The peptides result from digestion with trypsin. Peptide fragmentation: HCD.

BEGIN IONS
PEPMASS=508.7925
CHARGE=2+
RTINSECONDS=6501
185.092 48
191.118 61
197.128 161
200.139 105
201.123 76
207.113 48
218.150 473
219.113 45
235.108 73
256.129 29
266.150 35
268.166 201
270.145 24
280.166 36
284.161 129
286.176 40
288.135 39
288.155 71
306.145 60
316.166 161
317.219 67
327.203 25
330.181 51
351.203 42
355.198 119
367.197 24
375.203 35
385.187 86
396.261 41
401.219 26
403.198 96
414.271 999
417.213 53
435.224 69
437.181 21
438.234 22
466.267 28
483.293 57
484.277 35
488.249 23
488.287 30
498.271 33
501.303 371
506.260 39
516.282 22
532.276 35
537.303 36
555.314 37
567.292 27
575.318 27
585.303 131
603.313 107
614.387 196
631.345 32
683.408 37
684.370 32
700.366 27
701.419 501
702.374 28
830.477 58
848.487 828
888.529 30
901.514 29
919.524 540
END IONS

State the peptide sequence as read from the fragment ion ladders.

Given a precursor m/z of 508.7925 and a charge of 2+, the neutral mass equals 1015.570 Da.

The y series goes from the C-terminus, and its starting value is water plus a proton (19.018):
y2 218.150: +199.132 = a gap that fits A + K (order open)
y3 317.219: +99.069 = V
y4 414.271: +97.052 = P
y5 501.303: +87.032 = S
y6 614.387: +113.084 = L/I
y7 701.419: +87.032 = S
y8 848.487: +147.068 = F
y9 919.524: +71.037 = A
The gap from the last y ion to the whole peptide (MH+) is 97.05, which corresponds to P

b ladder, starting at 1.007 for a proton, read from the N-terminus:
b ion 316.166: +315.159 = a gap, not read here
b ion 403.198: +87.032 = S
b ion 516.282: +113.084 = L/I
b ion 603.313: +87.031 = S
b ion 700.366: +97.053 = P
From: last b ion; to: whole peptide (MH+ - H2O); difference: 298.20 = a gap, not read here

Putting the steps together: PAFSLSPV(199.132 Da). This is not a full sequence. L stands for leucine or isoleucine, which have the same mass.

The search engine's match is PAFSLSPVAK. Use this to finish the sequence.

199.132 = AK (calculated 199.132)
Its calculated mass is 1015.570 Da, and the precursor gives 1015.570.

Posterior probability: 99%
Peak identities:
218.15  y2+
317.22  y3+
414.27  y4+
501.30  y5+
614.39  y6+
701.42  y7+
848.49  y8+
919.52  y9+
316.17  b3+
403.20  b4+
516.28  b5+
603.31  b6+
700.37  b7+
200.14  y2-H2O+
201.12  y2-NH3+
396.26  y4-H2O+
483.29  y5-H2O+
484.28  y5-NH3+
683.41  y7-H2O+
830.48  y8-H2O+
901.51  y9-H2O+
385.19  b4-H2O+
498.27  b5-H2O+
585.30  b6-H2O+
375.20  a4+
488.29  a5+
575.32  a6+
185.09  internal-SP
191.12  internal-AF-CO
197.13  internal-PV
207.11  internal-FS-CO
219.11  internal-AF
235.11  internal-FS
266.15  internal-SPV-H2O
268.17  internal-PVA
270.15  internal-SLS-H2O
284.16  internal-SPV
288.14  internal-AFS-H2O
288.16  internal-SLS
306.15  internal-AFS
355.20  internal-SPVA
435.22  internal-FSLS